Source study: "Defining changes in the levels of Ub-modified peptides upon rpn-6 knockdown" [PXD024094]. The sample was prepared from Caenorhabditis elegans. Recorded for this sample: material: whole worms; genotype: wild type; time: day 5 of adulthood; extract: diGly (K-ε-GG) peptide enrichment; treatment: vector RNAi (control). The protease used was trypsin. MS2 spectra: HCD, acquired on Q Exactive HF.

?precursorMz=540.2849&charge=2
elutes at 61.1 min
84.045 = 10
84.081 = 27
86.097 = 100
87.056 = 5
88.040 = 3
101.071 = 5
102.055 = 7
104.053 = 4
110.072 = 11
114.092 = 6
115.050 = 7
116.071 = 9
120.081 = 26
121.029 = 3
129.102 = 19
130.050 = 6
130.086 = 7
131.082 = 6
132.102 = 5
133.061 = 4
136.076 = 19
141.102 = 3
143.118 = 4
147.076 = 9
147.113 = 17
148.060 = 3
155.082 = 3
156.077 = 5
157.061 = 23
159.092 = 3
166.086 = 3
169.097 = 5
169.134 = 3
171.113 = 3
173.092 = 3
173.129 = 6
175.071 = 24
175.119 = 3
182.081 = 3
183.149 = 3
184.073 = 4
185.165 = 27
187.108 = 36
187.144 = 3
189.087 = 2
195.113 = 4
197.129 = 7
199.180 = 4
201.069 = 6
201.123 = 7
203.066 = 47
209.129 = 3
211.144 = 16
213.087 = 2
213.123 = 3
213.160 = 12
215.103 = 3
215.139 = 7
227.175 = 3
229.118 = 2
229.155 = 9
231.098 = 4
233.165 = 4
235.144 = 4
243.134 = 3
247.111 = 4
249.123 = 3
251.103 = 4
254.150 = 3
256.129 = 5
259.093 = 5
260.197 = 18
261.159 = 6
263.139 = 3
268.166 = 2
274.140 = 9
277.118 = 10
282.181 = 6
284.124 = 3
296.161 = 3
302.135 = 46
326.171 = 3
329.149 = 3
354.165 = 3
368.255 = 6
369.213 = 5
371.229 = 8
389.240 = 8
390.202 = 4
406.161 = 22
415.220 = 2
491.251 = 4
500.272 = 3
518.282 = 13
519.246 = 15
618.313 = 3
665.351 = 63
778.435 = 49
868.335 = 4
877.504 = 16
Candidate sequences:
- SDVIFEEIK [99%]
Modifications: none | Molecular formula: C49H78N10O17 | Mass error: +0.6 ppm | Backbone bonds with an ion: 7 of 8 | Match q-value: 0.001 | Taxon: Caenorhabditis elegans | Neutral mass: 1078.555 Da | Order taken from the database: S1-D2
Marked peaks:
  86.10 immonium L/I
  665.35 y5
  778.44 y6
  203.07 b2
  302.14 b3
  187.11 internal DV-CO
  185.17 internal VI-CO
  84.08 immonium K-NH3
  120.08 immonium F
  175.07 a2
  406.16 internal FEE
  129.10 y1-H2O
  260.20 y2
  147.11 y1
  877.50 y7
  519.25 internal IFEE
  518.28 y4
  213.16 internal VI
  277.12 internal FE
  84.05 immonium E-H2O
  274.14 a3
  389.24 y3
  371.23 y3-H2O
  102.06 immonium E
  130.09 y1-NH3
  215.14 internal EI-CO
  261.16 internal IF
  259.09 internal EE
  390.20 internal IFE
  233.17 internal IF-CO
  231.10 internal EE-CO
  215.10 internal DV
  243.13 internal EI
  249.12 internal FE-CO
  284.12 b3-H2O
  500.27 y4-H2O
  88.04 immonium D
  415.22 b4